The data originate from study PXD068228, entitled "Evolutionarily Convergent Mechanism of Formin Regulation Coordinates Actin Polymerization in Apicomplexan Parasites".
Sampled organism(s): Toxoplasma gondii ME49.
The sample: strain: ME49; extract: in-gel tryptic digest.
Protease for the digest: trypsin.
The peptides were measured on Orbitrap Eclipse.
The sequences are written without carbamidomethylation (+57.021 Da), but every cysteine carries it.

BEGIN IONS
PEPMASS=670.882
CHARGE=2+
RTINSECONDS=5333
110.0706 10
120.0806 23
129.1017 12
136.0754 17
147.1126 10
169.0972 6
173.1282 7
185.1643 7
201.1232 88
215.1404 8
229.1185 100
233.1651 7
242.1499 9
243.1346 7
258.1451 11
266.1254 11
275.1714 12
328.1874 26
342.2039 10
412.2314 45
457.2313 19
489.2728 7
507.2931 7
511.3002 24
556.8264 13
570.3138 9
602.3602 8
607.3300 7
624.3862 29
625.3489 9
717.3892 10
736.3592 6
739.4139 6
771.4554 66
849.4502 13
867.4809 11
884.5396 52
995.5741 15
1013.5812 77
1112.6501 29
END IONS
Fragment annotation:
b(2) 229.1185
a(2) 201.1232
y(8) 1013.5812
y(6) 771.4554
y(7) 884.5396
y(3) 412.2314
y(5) 624.3862
y(9) 1112.6501
b(3) 328.1874
y(4) 511.3002
F immonium 120.0806
b(4) 457.2313
y(8)-H2O 995.5741
y(9)++ 556.8264
y(2) 275.1714
y(1)-H2O 129.1017
y(2)-NH3 258.1451
HQ internal 266.1254
H immonium 110.0706
y(1) 147.1126
LVE internal 342.2039
b(6) 717.3892
b(5) 570.3138
EL-CO internal 215.1404
VELF internal 489.2728
y(8)++ 507.2931
EL internal 243.1346
Peptide call: DLVELFLVHQK - high
Molecular formula: C63H101N15O17
Calculated monoisotopic mass: 1339.7500 Da
Explained intensity: 87%
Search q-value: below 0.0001
Source protein: Cytochrome C oxidase subunit IIa, putative (TGME49_226590, S8EUP1)
Position in protein: 210-220
Residues whose order the peaks leave open: D1-L2